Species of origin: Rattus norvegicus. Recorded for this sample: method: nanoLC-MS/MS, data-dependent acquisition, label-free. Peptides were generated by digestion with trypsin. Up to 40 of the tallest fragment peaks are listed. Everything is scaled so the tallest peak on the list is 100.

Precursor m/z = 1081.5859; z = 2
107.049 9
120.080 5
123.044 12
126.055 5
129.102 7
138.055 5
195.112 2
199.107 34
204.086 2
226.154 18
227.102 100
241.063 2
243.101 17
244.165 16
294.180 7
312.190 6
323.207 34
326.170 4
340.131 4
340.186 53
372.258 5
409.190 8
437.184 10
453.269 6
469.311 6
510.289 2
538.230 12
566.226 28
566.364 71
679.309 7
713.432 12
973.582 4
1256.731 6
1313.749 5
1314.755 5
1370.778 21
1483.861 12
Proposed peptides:
1. C(pyrocam)PVPELLGGPSVFIFPPKPK 75%
2. other 25%
Annotated peaks:
107.049 9 ?
120.080 5 Imm-F
123.044 12 ?
126.055 5 ?
129.102 7 y1-18
138.055 5 ?
195.112 2 ?
199.107 34 ?
204.086 2 ?
226.154 18 y2-18
227.102 100 ?
241.063 2 b2
243.101 17 ?
244.165 16 y2
294.180 7 internal-PVP
312.190 6 ?
323.207 34 internal-PPK
326.170 4 internal-VPE
340.131 4 b3
340.186 53 internal-PEL
372.258 5 y3
409.190 8 a4
437.184 10 b4
453.269 6 internal-PELL
469.311 6 y4
510.289 2 internal-PELLG
538.230 12 a5
566.226 28 b5
566.364 71 y5
679.309 7 b6
713.432 12 y6
973.582 4 y8
1256.731 6 y11
1313.749 5 y12
1314.755 5 y12 13C
1370.778 21 y13
1483.861 12 y14